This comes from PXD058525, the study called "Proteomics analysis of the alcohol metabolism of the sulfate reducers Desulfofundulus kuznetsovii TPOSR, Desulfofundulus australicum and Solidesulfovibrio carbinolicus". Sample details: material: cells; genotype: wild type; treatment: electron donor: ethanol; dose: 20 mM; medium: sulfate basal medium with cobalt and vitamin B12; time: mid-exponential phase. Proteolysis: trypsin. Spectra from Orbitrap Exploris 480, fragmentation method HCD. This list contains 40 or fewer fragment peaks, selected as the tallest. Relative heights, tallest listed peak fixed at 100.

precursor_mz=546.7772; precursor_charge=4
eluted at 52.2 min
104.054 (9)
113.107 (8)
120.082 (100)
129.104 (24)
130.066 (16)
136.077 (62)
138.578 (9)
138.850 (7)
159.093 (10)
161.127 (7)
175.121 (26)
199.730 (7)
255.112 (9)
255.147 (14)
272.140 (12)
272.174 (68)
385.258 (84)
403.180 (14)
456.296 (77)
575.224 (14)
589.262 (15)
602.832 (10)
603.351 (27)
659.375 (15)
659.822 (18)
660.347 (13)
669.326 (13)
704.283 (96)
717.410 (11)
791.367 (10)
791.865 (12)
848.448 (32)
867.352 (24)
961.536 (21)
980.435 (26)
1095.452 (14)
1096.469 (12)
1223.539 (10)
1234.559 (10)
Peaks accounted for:
175.121  y_1
272.174  y_2
385.258  y_3
456.296  y_4
717.410  y_6
848.448  y_7
961.536  y_8
602.832  y_10(2+)
659.375  y_11(2+)
272.140  b_2
403.180  b_3
589.262  b_4
704.283  b_5
867.352  b_6
980.435  b_7
1095.452  b_8
791.367  b_12(2+)
255.147  y_2-17
255.112  b_2-17
659.822  b_10-18(2+)
104.054  imm M
120.082  imm F
136.077  imm Y
159.093  imm W
791.865  b_12(2+) 13C
Sequence: DRMWDYLDKLMNFALPR - confident
Mods: none; Molecular formula: C99H150N26O26S2; Error: +6.4 ppm; Bonds covered: 15 of 16; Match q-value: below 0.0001; Source protein: Large ribosomal subunit protein uL5 (rplE, A0A4P6HML8); Position in protein: 94-110; Order not shown by the fragments: D1-R2